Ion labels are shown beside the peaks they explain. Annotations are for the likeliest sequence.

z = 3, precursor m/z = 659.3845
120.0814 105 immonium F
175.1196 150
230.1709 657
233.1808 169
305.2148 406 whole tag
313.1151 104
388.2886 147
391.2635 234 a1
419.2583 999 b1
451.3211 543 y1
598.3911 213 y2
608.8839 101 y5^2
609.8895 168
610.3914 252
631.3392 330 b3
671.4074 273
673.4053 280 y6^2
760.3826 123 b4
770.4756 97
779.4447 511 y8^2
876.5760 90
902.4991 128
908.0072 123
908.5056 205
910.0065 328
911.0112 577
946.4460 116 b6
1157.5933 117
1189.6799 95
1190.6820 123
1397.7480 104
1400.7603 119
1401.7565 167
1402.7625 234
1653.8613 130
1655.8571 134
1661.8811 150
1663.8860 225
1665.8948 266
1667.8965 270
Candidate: [TMTpro]-NPDEGEK[TMTpro]FK[TMTpro] (almost certain)
Formula: C70[13C]21H145N15[15N]6O26 | Theoretical neutral mass: 1975.1196 Da | Error: +6.1 ppm | Cleavages seen: 6 of 8 | Precursor neutral mass: 1975.132 Da

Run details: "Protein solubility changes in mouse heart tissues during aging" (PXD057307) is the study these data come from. Species: Mus musculus. Experimental condition: material: heart tissue; fraction: 31. The enzyme used for digestion was trypsin. How were the spectra acquired? On Q Exactive HF, using HCD.